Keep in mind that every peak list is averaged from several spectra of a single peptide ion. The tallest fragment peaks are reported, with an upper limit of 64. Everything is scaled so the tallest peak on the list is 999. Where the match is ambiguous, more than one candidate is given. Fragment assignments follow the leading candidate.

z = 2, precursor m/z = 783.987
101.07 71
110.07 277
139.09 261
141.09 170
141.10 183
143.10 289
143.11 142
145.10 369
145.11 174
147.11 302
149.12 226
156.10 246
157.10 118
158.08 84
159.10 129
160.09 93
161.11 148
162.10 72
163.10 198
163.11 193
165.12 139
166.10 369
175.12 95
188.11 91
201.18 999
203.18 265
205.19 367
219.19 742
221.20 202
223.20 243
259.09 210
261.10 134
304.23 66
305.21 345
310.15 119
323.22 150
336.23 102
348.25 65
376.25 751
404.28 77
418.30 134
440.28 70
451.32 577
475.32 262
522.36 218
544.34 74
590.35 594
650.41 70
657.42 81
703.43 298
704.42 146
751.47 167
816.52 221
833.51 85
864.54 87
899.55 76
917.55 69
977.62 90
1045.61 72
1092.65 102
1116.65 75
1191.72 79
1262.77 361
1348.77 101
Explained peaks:
y1+ 451.32
y2+ 522.36
y3+ 650.41
y4+ 751.47
y5+ 864.54
y6+ 977.62
y7+ 1092.65
y8+ 1191.72
b1+ 376.25
b2+ 475.32
b3+ 590.35
b4+ 703.43
b5+ 816.52
b6+ 917.55
b7+ 1045.61
b8+ 1116.65
b6-H2O+ 899.55
a1+ 348.25
Imm-Q 101.07
tag ion 305.21
b4+ isotope 704.42
Likeliest peptide: [iTRAQ8plex]-AVDLLTQAK[iTRAQ8plex]
Probability correct: 99%
Modified residues: an iTRAQ 8-plex tag on the N-terminus and an iTRAQ 8-plex tag on K9; Formula: C56[13C]14H123N17[15N]2O20; Bonds covered: 8 of 8; Protein match: HTH-type transcriptional regulator HexR (hexR, P46118); Position in protein: 121-129; Residues whose order the peaks leave open: none

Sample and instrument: Species of origin: Escherichia coli. Fragmented by HCD.